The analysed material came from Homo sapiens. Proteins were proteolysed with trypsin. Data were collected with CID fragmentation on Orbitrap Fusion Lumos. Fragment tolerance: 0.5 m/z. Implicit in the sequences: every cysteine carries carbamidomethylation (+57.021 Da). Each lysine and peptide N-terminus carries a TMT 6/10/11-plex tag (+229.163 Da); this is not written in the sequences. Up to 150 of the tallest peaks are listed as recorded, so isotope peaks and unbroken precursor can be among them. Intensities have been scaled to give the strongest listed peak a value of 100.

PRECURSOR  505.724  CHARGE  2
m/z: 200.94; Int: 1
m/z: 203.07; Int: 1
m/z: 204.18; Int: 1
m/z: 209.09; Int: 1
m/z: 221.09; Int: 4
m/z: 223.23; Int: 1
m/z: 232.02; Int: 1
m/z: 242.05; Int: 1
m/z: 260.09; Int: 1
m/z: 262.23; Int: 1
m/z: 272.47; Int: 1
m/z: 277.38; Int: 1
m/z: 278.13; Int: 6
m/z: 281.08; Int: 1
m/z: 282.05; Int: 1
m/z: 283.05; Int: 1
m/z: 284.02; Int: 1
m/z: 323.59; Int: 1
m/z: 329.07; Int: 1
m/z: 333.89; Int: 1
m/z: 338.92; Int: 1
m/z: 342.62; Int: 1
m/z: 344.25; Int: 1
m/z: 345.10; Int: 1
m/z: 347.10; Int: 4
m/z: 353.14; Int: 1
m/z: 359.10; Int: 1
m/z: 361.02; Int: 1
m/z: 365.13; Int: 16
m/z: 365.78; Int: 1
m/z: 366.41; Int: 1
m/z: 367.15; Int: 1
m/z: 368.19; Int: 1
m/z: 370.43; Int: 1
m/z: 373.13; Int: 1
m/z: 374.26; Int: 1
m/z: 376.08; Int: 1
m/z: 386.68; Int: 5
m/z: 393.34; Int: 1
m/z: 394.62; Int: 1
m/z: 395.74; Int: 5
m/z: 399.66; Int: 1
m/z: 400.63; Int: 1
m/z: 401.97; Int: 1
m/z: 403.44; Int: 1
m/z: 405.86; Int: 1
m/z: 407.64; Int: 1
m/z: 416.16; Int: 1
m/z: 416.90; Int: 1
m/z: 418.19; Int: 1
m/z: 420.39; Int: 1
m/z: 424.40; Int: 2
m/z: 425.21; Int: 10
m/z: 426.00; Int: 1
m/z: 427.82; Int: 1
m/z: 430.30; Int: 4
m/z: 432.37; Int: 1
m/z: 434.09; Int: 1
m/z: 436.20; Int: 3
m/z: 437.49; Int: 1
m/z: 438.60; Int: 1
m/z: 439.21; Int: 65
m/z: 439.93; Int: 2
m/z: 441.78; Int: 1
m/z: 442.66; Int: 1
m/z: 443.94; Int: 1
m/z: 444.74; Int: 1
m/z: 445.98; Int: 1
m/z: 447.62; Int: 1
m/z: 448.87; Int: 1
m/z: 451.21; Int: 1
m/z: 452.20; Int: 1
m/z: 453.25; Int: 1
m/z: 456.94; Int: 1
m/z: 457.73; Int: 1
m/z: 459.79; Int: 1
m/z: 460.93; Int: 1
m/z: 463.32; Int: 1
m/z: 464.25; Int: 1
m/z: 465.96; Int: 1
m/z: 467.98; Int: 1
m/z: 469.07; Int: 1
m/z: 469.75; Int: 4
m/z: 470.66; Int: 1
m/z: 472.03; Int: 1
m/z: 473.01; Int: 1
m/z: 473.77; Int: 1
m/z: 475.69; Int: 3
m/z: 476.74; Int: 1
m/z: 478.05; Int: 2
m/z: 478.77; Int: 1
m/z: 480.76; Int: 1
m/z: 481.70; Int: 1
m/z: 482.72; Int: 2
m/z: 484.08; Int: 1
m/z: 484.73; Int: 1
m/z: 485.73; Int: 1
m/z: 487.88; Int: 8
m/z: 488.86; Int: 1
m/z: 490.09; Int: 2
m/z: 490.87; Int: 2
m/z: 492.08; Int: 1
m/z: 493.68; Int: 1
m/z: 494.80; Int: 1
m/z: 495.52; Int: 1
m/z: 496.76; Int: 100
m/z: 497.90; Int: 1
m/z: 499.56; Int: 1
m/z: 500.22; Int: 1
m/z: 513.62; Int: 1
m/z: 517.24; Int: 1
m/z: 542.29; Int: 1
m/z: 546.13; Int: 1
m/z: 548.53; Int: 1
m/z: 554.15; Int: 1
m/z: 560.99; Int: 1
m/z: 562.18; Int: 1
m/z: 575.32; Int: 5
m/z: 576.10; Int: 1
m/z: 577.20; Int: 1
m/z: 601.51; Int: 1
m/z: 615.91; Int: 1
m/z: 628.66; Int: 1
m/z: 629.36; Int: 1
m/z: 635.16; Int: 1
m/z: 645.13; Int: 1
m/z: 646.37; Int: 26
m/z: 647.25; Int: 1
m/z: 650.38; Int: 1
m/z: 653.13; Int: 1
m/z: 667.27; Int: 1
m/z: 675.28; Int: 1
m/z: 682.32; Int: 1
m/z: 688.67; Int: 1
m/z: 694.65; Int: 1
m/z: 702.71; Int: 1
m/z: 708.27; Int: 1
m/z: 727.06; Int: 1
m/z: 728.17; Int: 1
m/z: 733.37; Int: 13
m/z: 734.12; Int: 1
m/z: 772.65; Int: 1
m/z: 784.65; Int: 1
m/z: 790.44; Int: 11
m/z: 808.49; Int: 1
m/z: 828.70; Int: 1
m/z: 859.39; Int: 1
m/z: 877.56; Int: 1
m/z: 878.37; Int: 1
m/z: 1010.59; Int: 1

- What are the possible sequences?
  NCAASGSD (almost certain, 99%)

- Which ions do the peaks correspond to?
  496.76: precursor-H2O++ | 646.37: b4+ | 365.13: y4+ | 733.37: b5+ | 790.44: b6+ | 278.13: y3+ | 575.32: b3+ | 221.09: y2+ | 347.10: y4-H2O+ | 436.20: y5+ | 647.25: b4+ iso1

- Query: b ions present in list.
  b3, b4, b5 and b6.

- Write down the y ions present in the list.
  y2, y3, y4 and y5.